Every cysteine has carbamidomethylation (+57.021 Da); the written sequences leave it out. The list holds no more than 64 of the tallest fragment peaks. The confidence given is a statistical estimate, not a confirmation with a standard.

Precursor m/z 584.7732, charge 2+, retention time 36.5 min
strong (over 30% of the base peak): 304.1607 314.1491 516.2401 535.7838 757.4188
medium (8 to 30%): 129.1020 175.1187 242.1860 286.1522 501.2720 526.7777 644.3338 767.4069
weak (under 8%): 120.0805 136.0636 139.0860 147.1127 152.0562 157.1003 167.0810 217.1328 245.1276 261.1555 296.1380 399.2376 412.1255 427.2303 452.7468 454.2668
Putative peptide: S(ph)PFLKPDER (confidence 99%)
Mass error: -0.6 ppm
Intensity explained: 88%
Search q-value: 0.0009
Observed mass: 1167.532 Da
Residues whose order the peaks leave open: P6-D7
Peak identities:
120.0805 → immonium F
167.0810 → b2-H3PO4
175.1187 → y1
217.1328 → internal PF-CO
242.1860 → internal LK
245.1276 → internal PF
286.1522 → y2-H2O
304.1607 → y2
314.1491 → b3-H3PO4
412.1255 → b3
427.2303 → b4-H3PO4
452.7468 → y7++
454.2668 → internal LKPD
501.2720 → y8++
516.2401 → y4
535.7838 → prec-H3PO4++
644.3338 → y5
757.4188 → y6
767.4069 → b7-H3PO4

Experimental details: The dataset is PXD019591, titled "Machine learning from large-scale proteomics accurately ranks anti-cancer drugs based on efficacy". This sample is of Homo sapiens origin. Experimental condition: material: cancer cell line. Peptides were produced with trypsin as the protease. Acquisition was done on Q Exactive Plus.